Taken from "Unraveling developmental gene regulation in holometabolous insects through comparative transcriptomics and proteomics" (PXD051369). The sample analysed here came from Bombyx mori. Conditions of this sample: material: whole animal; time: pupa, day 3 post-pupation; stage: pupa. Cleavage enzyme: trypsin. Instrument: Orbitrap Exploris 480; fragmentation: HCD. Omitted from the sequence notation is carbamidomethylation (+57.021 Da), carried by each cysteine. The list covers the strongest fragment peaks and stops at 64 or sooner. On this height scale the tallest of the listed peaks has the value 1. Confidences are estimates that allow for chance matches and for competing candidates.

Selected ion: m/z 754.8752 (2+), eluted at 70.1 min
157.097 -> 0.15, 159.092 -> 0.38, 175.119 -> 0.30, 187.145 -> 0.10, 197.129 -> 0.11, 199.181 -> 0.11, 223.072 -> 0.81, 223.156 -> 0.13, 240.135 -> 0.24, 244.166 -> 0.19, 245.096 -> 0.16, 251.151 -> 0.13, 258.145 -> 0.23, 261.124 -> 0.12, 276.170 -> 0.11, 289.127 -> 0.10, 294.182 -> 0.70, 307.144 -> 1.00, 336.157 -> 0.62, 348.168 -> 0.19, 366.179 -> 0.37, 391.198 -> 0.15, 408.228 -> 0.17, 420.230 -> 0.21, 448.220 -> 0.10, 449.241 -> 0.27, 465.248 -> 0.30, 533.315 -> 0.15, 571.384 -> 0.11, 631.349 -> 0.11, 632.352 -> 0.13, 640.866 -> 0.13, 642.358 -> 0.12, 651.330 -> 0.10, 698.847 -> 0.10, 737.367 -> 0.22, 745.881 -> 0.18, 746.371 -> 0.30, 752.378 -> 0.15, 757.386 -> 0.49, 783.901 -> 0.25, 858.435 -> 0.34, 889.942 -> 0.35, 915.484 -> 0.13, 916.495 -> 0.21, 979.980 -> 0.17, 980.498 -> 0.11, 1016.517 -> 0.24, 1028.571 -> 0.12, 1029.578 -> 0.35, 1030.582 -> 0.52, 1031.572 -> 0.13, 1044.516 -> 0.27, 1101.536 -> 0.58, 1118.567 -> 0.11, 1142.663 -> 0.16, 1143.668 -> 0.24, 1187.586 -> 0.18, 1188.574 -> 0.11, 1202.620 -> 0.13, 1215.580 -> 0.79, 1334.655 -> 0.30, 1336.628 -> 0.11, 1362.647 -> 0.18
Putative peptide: GVTLRDDTWGNFK, 0.90
PTMs: none
Mass error: -4.0 ppm
Matched intensity: 43%
Neutral mass: 1507.736 Da
Order not shown by the fragments: G1-V2, L4-D6
Matched peaks: 1215.580 b11 | 294.182 y2 | 1101.536 b10 | 757.386 b7 | 159.092 imm(W) | 858.435 b8 | 465.248 y4 | 746.371 precursor-17^2 | 1334.655 y11-18 | 1044.516 b9 | 240.135 b3-18 | 1016.517 a9 | 258.145 b3 | 1187.586 a11 | 745.881 precursor-18^2 | 1362.647 b12 | 408.228 y3 | 157.097 b2 | 391.198 y3-17 | 752.378 y6 | 642.358 b6 | 276.170 y2-18 | 448.220 y4-17 | 651.330 y5